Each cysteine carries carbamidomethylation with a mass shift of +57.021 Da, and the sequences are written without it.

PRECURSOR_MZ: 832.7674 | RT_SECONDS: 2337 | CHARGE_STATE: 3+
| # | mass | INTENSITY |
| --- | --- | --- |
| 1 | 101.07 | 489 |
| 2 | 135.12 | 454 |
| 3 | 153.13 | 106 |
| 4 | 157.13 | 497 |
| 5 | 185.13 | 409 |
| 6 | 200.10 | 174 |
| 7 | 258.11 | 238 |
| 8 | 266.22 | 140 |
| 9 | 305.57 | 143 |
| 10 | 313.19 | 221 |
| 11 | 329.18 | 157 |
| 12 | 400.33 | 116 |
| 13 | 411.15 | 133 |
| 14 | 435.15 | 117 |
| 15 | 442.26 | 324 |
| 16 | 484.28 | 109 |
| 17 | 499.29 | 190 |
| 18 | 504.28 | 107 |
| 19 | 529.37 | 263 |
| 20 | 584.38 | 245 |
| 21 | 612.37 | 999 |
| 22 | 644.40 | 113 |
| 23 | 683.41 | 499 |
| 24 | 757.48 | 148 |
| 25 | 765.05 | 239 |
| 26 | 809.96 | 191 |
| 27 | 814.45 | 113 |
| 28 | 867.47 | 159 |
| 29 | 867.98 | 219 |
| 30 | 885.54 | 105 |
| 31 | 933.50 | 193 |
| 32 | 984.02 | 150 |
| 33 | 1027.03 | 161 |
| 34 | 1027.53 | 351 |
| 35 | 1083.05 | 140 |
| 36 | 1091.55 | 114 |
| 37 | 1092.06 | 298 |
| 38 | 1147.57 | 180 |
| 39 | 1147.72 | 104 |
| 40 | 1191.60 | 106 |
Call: LAQESTM[Oxidation]DVENDK[Label:13C(6)]QQLDEK[Label:13C(6)]LK[Label:13C(6)]
P(correct): 0.90
Elemental formula: C84[13C]18H172N28O41S; Share of listed intensity explained: 36%; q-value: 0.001; Source protein: Myosin-1 (Myh1, Q5SX40); Order not fixed by the main ion series: L1-A2, E4-D12, K13-Q14
Fragment ions: {"101.07": "imm Q", "135.12": "y(1)-H2O", "153.13": "y(1)", "157.13": "a(2)", "185.13": "b(2)", "266.22": "y(2)", "313.19": "b(3)", "400.33": "y(3)", "529.37": "y(4)", "644.40": "y(5)", "757.48": "y(6)", "885.54": "y(7)", "1147.57": "y(19)-H2O^2", "1147.72": "y(9)"}

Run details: Origin (species): Mus musculus. The digesting enzyme was trypsin. Peptide fragmentation: HCD.